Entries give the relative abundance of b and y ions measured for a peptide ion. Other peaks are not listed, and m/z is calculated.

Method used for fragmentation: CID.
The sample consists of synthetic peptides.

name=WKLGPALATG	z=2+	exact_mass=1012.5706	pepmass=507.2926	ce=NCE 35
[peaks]
177.087 [31] = y2,
248.124 [20] = y3,
315.182 [52] = b2,
327.192 [5] = b6 2+,
361.208 [5] = y4,
383.734 [6] = b7 2+,
414.253 [11] = y9 2+,
419.253 [21] = b8 2+,
428.266 [19] = b3,
432.245 [4] = y5,
469.777 [79] = b9 2+,
485.287 [56] = b4,
529.298 [24] = y6,
582.340 [5] = b5,
586.320 [19] = y7,
653.377 [19] = b6,
699.404 [100] = y8,
766.461 [58] = b7,
827.499 [8] = y9,
837.498 [94] = b8
$$$$

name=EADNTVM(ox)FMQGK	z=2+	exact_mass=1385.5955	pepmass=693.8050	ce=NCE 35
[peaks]
204.134 [7] = y2,
332.193 [20] = y3,
430.157 [3] = b4,
463.233 [29] = y4,
531.205 [7] = b5,
536.252 [5] = y9 2+,
593.765 [12] = y10 2+,
610.302 [49] = y5,
629.284 [5] = y11 2+,
630.273 [8] = b6,
757.337 [100] = y6,
777.308 [5] = b7,
856.406 [47] = y7,
924.377 [5] = b8,
957.453 [20] = y8,
1055.417 [14] = b9,
1071.496 [8] = y9,
1183.476 [17] = b10,
1186.523 [8] = y10,
1240.497 [2] = b11
$$$$

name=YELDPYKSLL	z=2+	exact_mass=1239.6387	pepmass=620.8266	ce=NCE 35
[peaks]
245.186 [6] = y2,
293.113 [74] = b2,
332.218 [4] = y3,
360.718 [4] = y6 2+,
406.197 [14] = b3,
455.221 [7] = b7 2+,
460.313 [7] = y4,
474.774 [5] = y8 2+,
498.737 [5] = b8 2+,
521.224 [75] = b4,
539.295 [1] = y9 2+,
555.279 [65] = b9 2+,
720.429 [100] = y6,
781.340 [10] = b6,
835.456 [40] = y7,
909.435 [21] = b7,
948.540 [63] = y8,
996.467 [24] = b8,
1077.583 [4] = y9,
1109.551 [51] = b9
$$$$

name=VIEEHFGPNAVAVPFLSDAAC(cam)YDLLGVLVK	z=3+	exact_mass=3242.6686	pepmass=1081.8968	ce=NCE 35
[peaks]
359.265 [11] = y3,
458.334 [5] = y4,
515.355 [15] = y5,
597.301 [2] = b11 2+,
625.844 [4] = y11 2+,
628.439 [7] = y6,
632.820 [15] = b12 2+,
661.363 [1] = y12 2+,
682.354 [10] = b13 2+,
730.880 [2] = b14 2+,
741.523 [4] = y7,
755.372 [3] = b6,
762.392 [2] = y14 2+,
812.394 [5] = b7,
818.934 [2] = y15 2+,
856.550 [16] = y8,
860.956 [8] = b16 2+,
892.469 [1] = y16 2+,
904.473 [5] = b17 2+,
940.995 [100] = y17 2+,
961.986 [5] = b18 2+,
990.529 [16] = y18 2+,
997.505 [21] = b19 2+,
1019.614 [21] = y9,
1023.489 [4] = b9,
1026.048 [6] = y19 2+,
1033.023 [31] = b20 2+,
1094.526 [5] = b10,
1113.038 [2] = b21 2+,
1179.644 [35] = y10,
1193.595 [11] = b11,
1194.570 [18] = b22 2+,
1216.648 [2] = y23 2+,
1250.681 [31] = y11,
1252.084 [26] = b23 2+,
1264.632 [15] = b12,
1308.626 [10] = b24 2+,
1321.718 [12] = y12,
1363.700 [60] = b13,
1365.168 [65] = b25 2+,
1387.223 [2] = y26 2+,
1436.745 [10] = y13,
1443.213 [51] = b27 2+,
1523.777 [17] = y14,
1636.861 [4] = y15,
1720.906 [1] = b16,
1880.983 [15] = y17
$$$$

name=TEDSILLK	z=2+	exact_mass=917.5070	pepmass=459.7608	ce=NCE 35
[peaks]
147.113 [3] = y1,
231.098 [37] = b2,
260.197 [4] = y2,
346.124 [5] = b3,
373.281 [5] = y3,
409.237 [2] = y7 2+,
433.157 [2] = b4,
486.365 [2] = y4,
573.397 [10] = y5,
659.325 [2] = b6,
688.424 [100] = y6,
772.409 [2] = b7,
817.467 [6] = y7
$$$$

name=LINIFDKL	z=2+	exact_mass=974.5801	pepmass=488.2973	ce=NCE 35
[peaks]
227.175 [29] = b2,
260.197 [7] = y2,
318.192 [2] = y5 2+,
341.218 [9] = b3,
375.224 [16] = y3,
422.750 [100] = b7 2+,
431.755 [36] = y7 2+,
454.302 [9] = b4,
522.292 [11] = y4,
601.371 [13] = b5,
635.376 [7] = y5,
716.398 [11] = b6,
749.419 [82] = y6,
844.493 [38] = b7,
862.503 [4] = y7
$$$$

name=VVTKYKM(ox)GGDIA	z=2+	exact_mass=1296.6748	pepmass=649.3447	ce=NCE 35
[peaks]
199.144 [5] = b2,
300.192 [8] = b3,
428.287 [8] = b4,
499.752 [10] = y9 2+,
548.279 [83] = b10 2+,
550.276 [100] = y10 2+,
579.244 [8] = y6,
591.350 [73] = b5,
599.810 [15] = y11 2+,
604.821 [70] = b11 2+,
707.339 [15] = y7,
719.445 [8] = b6,
866.480 [8] = b7,
870.403 [55] = y8,
980.523 [5] = b9,
998.498 [15] = y9,
1095.550 [8] = b10,
1099.545 [27] = y10
$$$$

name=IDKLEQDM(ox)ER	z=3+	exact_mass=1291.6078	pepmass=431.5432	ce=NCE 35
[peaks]
175.119 [2] = y1,
229.118 [5] = b2,
304.162 [2] = y2,
347.645 [3] = y5 2+,
364.203 [2] = b6 2+,
421.716 [4] = b7 2+,
451.197 [4] = y3,
468.708 [2] = y7 2+,
532.756 [18] = y8 2+,
559.755 [1] = b9 2+,
566.224 [6] = y4,
590.269 [100] = y9 2+,
599.340 [2] = b5,
694.282 [1] = y5
$$$$

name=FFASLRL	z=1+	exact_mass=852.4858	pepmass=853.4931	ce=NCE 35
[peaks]
288.203 [7] = y2,
295.144 [11] = b2,
366.181 [8] = b3,
401.287 [14] = y3,
453.213 [12] = b4,
488.319 [5] = y4,
559.356 [7] = y5,
566.297 [8] = b5,
706.425 [8] = y6,
722.398 [100] = b6
$$$$

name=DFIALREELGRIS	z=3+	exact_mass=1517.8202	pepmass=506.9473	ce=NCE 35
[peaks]
263.103 [15] = b2,
358.708 [2] = b6 2+,
376.187 [10] = b3,
432.257 [9] = y4,
447.224 [4] = b4,
480.267 [9] = y8 2+,
487.751 [5] = b8 2+,
536.809 [21] = y9 2+,
544.293 [8] = b9 2+,
545.341 [8] = y5,
560.308 [2] = b5,
572.328 [85] = y10 2+,
628.870 [100] = y11 2+,
707.396 [4] = b12 2+,
803.426 [2] = y7,
974.494 [2] = b8
$$$$

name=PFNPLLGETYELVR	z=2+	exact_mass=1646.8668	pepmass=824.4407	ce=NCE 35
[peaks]
245.128 [4] = b2,
359.171 [28] = b3,
387.271 [4] = y3,
455.237 [3] = y7 2+,
456.224 [4] = b4,
516.314 [8] = y4,
540.290 [2] = y9 2+,
569.308 [10] = b5,
596.832 [4] = y10 2+,
645.359 [10] = y11 2+,
679.377 [12] = y5,
682.392 [35] = b6,
702.380 [22] = y12 2+,
739.414 [9] = b7,
775.914 [5] = y13 2+,
780.425 [41] = y6,
868.456 [6] = b8,
909.468 [12] = y7,
966.489 [100] = y8,
969.504 [5] = b9,
1079.573 [32] = y9,
1132.567 [2] = b10,
1192.657 [4] = y10,
1261.610 [2] = b11,
1289.710 [68] = y11,
1374.694 [3] = b12,
1403.753 [17] = y12,
1473.762 [3] = b13
$$$$